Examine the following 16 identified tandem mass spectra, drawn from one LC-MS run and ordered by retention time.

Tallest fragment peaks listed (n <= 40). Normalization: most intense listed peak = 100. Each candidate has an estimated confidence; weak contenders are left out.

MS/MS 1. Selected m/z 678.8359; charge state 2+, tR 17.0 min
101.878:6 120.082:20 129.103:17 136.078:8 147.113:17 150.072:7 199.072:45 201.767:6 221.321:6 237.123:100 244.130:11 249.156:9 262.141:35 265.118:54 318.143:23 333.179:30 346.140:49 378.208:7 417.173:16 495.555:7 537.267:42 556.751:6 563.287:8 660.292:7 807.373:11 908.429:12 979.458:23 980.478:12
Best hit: TYIATSSEDKNK
Confidence: 0.90
Fragment assignments: 129.103 y1-H2O, 136.078 Imm-Y, 147.113 y1, 237.123 a2, 244.130 y2-NH3, 265.118 b2, 378.208 b3, 807.373 y7, 908.429 y8, 979.458 y9

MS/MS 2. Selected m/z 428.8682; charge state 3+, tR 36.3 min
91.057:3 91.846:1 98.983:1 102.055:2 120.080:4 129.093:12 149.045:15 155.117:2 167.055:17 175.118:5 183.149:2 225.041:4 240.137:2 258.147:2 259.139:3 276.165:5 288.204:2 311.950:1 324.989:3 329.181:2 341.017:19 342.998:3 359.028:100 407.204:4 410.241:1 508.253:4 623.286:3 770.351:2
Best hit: EQEKFDTMTR
Confidence: 0.90
Fragment assignments: 102.055 a1, 120.080 Imm-F, 175.118 y1, 259.139 y2-NH3, 276.165 y2, 407.204 y3, 508.253 y4, 623.286 y5, 770.351 y6

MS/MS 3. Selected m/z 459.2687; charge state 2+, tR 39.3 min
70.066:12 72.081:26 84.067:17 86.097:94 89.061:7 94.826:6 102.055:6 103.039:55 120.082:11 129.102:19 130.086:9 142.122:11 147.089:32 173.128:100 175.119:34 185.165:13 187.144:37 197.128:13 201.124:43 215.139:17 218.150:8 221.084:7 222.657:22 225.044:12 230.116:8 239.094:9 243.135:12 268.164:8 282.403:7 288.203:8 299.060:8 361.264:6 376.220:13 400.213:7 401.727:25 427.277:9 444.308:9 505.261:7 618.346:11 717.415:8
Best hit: SLVIETQK
Confidence: 0.98
Fragment assignments: 72.081 Imm-V, 86.097 Imm-L/I, 102.055 Imm-E, 129.102 y1-H2O, 130.086 y1-NH3, 173.128 a2, 201.124 b2, 215.139 IE-CO internal, 243.135 IE internal, 376.220 y3, 505.261 y4, 618.346 y5, 717.415 y6

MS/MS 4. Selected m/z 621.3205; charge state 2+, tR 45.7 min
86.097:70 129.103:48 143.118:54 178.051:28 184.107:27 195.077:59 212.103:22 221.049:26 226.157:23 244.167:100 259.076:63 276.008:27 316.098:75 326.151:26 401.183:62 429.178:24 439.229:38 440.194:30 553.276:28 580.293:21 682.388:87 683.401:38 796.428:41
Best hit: QM(+15.99)GINPNNLPK
Confidence: 0.90
Fragment assignments: 86.097 Imm-L/I, 129.103 y1-H2O, 212.103 b2-CH4SO, 226.157 y2-H2O, 244.167 y2, 259.076 b2-NH3, 316.098 b3-NH3, 429.178 b4-NH3, 439.229 INPN internal, 682.388 y6, 796.428 y7

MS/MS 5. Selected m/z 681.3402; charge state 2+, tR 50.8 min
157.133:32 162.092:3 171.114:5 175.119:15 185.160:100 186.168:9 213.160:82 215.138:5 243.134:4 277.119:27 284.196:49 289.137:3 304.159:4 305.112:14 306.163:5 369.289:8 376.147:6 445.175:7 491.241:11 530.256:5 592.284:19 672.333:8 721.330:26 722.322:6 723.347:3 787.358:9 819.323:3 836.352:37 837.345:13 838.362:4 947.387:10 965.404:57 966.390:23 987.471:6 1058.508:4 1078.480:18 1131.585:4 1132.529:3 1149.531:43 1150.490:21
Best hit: IVAIEDETGQMR
Confidence: 0.99
Fragment assignments: 171.114 VA internal, 175.119 y1, 213.160 b2, 215.138 IE-CO internal, 243.134 IE internal, 284.196 b3, 289.137 y2-NH3, 306.163 y2, 491.241 y4, 592.284 y5, 672.333 p-H2O^2+, 721.330 y6, 819.323 y7-NH3, 836.352 y7, 947.387 y8-H2O, 965.404 y8, 1078.480 y9, 1149.531 y10

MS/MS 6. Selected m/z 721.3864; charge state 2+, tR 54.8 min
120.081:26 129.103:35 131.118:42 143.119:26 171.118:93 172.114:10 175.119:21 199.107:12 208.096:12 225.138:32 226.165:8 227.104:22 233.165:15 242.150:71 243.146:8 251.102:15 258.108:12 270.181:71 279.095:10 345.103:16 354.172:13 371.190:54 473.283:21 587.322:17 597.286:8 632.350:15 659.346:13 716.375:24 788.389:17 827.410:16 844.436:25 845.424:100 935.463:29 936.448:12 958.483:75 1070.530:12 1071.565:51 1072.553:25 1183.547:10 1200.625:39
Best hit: LQEIIEENGQLR
Confidence: 0.99
Fragment assignments: 175.119 y1, 242.150 b2, 258.108 QE internal, 354.172 b3-NH3, 371.190 b3, 473.283 y4, 587.322 y5, 716.375 y6, 827.410 y7-H2O, 845.424 y7, 958.483 y8, 1071.565 y9, 1200.625 y10

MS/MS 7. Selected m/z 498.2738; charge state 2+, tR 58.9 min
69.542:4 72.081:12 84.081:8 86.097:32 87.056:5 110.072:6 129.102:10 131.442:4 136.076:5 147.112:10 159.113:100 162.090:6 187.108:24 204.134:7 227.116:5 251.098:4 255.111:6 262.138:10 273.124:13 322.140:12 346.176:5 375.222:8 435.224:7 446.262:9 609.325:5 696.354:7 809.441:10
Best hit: SVLSYALDK
Confidence: 0.99
Fragment assignments: 72.081 Imm-V, 84.081 Imm-K-NH3, 86.097 Imm-L/I, 129.102 y1-H2O, 136.076 Imm-Y, 147.112 y1, 159.113 a2, 187.108 b2, 262.138 y2, 322.140 SYA internal, 375.222 y3, 435.224 LSYA internal, 446.262 y4, 609.325 y5, 696.354 y6, 809.441 y7

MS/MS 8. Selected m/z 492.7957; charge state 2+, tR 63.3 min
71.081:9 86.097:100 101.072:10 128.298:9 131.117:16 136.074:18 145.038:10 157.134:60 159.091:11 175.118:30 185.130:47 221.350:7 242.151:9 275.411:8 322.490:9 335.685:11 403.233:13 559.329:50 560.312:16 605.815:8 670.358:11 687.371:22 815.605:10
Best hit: ALLQGVLDR
Confidence: 0.99
Fragment assignments: 86.097 Imm-L/I, 101.072 Imm-Q, 157.134 a2, 175.118 y1, 185.130 b2, 242.151 LQ internal, 335.685 y6-NH3^2+, 403.233 y3, 559.329 y5, 670.358 y6-NH3, 687.371 y6

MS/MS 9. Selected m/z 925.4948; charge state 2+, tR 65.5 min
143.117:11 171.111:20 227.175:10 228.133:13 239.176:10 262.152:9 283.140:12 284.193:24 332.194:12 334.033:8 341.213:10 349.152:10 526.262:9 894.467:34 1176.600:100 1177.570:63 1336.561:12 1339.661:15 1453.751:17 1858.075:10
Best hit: AVILNYPANPTGITYSR
Confidence: 0.90
Fragment assignments: 143.117 a2, 171.111 b2, 227.175 IL internal, 228.133 LN internal, 262.152 y2, 283.140 PAN internal, 284.193 b3, 526.262 y4, 894.467 y8, 1176.600 y11, 1339.661 y12

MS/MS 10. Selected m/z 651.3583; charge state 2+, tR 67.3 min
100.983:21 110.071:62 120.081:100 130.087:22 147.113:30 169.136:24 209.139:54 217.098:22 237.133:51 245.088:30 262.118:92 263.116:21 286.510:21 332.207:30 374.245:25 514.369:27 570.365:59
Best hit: FNIEEVPVVGAK
Confidence: 0.90
Fragment assignments: 120.081 Imm-F, 130.087 y1-NH3, 147.113 y1, 245.088 b2-NH3, 262.118 b2, 374.245 y4, 570.365 y6

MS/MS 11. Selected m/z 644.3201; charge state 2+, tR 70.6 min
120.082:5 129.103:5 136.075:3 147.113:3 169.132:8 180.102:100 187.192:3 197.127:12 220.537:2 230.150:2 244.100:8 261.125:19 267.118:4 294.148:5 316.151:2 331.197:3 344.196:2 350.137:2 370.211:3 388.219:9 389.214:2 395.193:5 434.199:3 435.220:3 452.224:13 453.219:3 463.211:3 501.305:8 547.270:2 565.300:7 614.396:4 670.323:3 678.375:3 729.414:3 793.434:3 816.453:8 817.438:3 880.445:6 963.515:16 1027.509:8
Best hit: LM(+15.99)FSDILGTM(+15.99)K
Confidence: 0.99
Fragment assignments: 120.082 Imm-F, 129.103 y1-H2O, 147.113 y1, 197.127 b2-CH4SO, 230.150 y2-CH4SO, 261.125 b2, 294.148 y2, 316.151 SDI internal, 331.197 y3-CH4SO, 344.196 b3-CH4SO, 388.219 y4-CH4SO, 395.193 y3, 434.199 y4-H2O, 452.224 y4, 501.305 y5-CH4SO, 565.300 y5, 678.375 y6, 729.414 y7-CH4SO, 880.445 y8, 963.515 y9-CH4SO, 1027.509 y9

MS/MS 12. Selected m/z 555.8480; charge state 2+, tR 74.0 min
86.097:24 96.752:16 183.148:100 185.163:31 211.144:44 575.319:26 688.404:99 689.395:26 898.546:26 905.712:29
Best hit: LVPILADTLR
Confidence: 0.90
Fragment assignments: 86.097 Imm-L/I, 183.148 PI-CO internal, 185.163 a2, 211.144 PI internal, 575.319 y5, 688.404 y6, 898.546 y8

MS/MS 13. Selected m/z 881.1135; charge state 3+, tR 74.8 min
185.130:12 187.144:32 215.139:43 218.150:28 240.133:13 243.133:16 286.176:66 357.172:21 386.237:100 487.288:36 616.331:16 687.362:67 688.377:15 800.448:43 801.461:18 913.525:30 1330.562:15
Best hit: TLAIGGDNSSNDGVLENALIAETPAAK
Confidence: 0.90
Fragment assignments: 185.130 LA internal, 187.144 a2, 215.139 b2, 218.150 y2, 240.133 PAA internal, 243.133 LE internal, 286.176 b3, 386.237 y4, 487.288 y5, 616.331 y6, 687.362 y7, 800.448 y8

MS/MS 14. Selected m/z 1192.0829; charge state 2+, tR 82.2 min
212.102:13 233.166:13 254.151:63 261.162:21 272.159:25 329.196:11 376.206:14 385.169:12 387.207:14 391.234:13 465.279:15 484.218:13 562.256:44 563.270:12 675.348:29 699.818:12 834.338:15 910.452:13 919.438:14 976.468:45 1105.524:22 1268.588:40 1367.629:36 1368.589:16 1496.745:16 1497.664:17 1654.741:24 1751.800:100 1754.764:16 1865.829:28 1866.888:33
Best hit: GTIFVNPGTEVYEGMIIGENSR
Confidence: 0.90
Fragment assignments: 212.102 NP internal, 254.151 b3-H2O, 272.159 b3, 385.169 PGTE internal, 562.256 y5, 1105.524 y10, 1268.588 y11

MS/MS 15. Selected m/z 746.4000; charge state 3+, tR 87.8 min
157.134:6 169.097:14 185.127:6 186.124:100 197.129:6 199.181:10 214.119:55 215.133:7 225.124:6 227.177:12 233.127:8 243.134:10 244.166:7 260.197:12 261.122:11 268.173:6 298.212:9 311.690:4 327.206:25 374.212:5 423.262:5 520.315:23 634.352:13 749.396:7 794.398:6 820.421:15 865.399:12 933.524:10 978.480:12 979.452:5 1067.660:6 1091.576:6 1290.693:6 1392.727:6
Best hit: NVILAIEGHDELLADNPYLK
Confidence: 0.90
Fragment assignments: 186.124 a2, 199.181 IL-CO internal, 214.119 b2, 225.124 IE-H2O internal, 227.177 IL internal, 243.134 IE internal, 260.197 y2, 261.122 PY internal, 298.212 ILA internal, 327.206 b3, 423.262 y3, 520.315 y4, 634.352 y5, 749.396 y6, 820.421 y7

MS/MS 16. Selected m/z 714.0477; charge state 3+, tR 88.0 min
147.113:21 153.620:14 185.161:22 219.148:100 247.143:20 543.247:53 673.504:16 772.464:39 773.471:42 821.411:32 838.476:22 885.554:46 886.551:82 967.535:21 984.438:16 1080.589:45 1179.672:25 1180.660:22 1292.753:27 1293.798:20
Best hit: FVDDGNTVLVIEHNLDVIK
Confidence: 0.90
Fragment assignments: 147.113 y1, 219.148 a2, 247.143 b2, 838.476 y7, 967.535 y8, 1080.589 y9, 1179.672 y10, 1292.753 y11

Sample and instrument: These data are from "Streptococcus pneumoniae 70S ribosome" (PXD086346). Sample from Streptococcus pneumoniae TIGR4. The proteins underwent trypsin digestion. The instrument in this experiment was Q Exactive HF.